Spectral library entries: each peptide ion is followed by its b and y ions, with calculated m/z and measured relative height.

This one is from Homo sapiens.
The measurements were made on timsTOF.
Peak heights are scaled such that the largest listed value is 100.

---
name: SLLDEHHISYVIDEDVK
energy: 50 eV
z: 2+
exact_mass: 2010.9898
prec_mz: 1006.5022
mass: [490.251,605.278,718.362,832.395,945.479,1067.526,1317.668]
i: [100,66,21,48,80,34,36]
annotation: ["y4","y5","y6","b7","b8","y9","y11"]

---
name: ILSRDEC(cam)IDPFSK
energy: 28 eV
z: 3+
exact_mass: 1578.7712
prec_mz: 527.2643
mass: [234.145,381.213,478.266,593.293,677.309,714.378,733.851,866.408,874.409]
i: [31,22,20,42,100,16,17,17,34]
annotation: ["y2","y3","y4","y5","y11++","b6","y12++","y7","b7"]

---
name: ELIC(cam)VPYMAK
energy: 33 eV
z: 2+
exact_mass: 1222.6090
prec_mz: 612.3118
mass: [243.134,349.190,512.254,609.307,615.317,708.375,868.406,981.490,1006.474]
i: [80,67,33,26,50,91,100,93,54]
annotation: ["b2","y3","y4","y5","b5","y6","y7","y8","b8"]

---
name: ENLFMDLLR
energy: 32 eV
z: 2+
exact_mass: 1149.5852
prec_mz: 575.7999
mass: [244.093,288.203,357.177,401.287,504.245,516.314,635.286,647.354,794.423,907.507,1021.550]
i: [24,17,28,55,15,56,44,100,93,59,13]
annotation: ["b2","y2","b3","y3","b4","y4","b5","y5","y6","y7","y8"]

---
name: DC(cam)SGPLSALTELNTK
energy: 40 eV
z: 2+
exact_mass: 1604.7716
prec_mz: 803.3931
mass: [276.065,362.203,363.097,420.118,475.287,604.330,630.255,705.378,717.287,788.324,818.462,889.499,901.408,976.531,1089.615,1186.668,1243.689,1330.721]
i: [56,70,76,61,81,87,86,26,81,100,73,53,25,53,49,35,48,53]
annotation: ["b2","y3","b3","b4","y4","y5","b6","y6","b7","b8","y7","y8","b9","y9","y10","y11","y12","y13"]

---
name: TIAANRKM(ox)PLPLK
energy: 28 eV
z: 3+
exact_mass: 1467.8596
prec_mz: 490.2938
mass: [286.176,314.182,499.813,556.834,592.353,627.357,714.422,842.517,998.618,1112.661]
i: [22,3,31,22,100,3,15,12,16,17]
annotation: ["b3","b6++","y8++","y9++","y10++","b6","y6","y7","y8","y9"]

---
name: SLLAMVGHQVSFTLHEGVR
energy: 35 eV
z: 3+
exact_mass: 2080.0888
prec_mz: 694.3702
mass: [299.159,314.207,331.209,385.245,406.225,460.251,469.250,516.285,518.784,572.809,597.310,705.368,710.394,733.879,783.413,811.430,811.442,848.933,875.951,884.452,937.492,940.994,958.510,997.536,1045.542,1144.611,1272.670]
i: [27,32,24,38,65,100,43,22,23,53,37,43,39,98,25,39,27,35,26,52,19,45,31,35,20,16,13]
annotation: ["y5++","b3","y3","b4","y7++","y4","b9++","b5","b10++","y10++","y5","y12++","y6","y13++","y14++","b15++","y7","y15++","b16++","y16++","b9","y17++","y8","y18++","y9","y10","y11"]

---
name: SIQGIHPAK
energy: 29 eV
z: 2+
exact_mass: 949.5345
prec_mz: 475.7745
mass: [315.203,452.262,622.367,733.399,750.426]
i: [53,100,38,30,38]
annotation: ["y3","y4","y6","b7","y7"]

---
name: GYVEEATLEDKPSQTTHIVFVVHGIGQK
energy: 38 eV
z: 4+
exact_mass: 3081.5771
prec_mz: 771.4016
mass: [221.092,320.160,332.193,449.203,502.298,598.861,639.357,649.283,667.391,738.426,750.330,774.365,824.889,837.494,924.510,984.562,1083.631,1110.592,1196.715]
i: [100,98,77,40,81,11,79,39,79,53,47,43,99,44,43,41,46,19,48]
annotation: ["b2","b3","y3","b4","y5","y11++","y6","b6","y12++","y7","b7","b14++","b15++","y8","y17++","y9","y10","y20++","y11"]

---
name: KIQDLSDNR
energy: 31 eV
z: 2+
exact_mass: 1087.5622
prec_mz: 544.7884
mass: [485.272,491.221,604.305,719.332,800.415,847.390,914.458,960.474]
i: [78,100,16,58,19,64,42,54]
annotation: ["b4","y4","y5","y6","b7","y7","b8","y8"]

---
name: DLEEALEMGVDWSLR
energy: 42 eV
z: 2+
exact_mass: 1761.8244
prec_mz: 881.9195
mass: [358.161,375.235,487.203,558.241,561.314,671.325,676.341,775.410,800.367,832.431,931.408,963.472,1092.514,1205.598,1276.635]
i: [42,31,26,26,20,24,22,80,41,92,39,100,70,29,27]
annotation: ["b3","y3","b4","b5","y4","b6","y5","y6","b7","y7","b8","y8","y9","y10","y11"]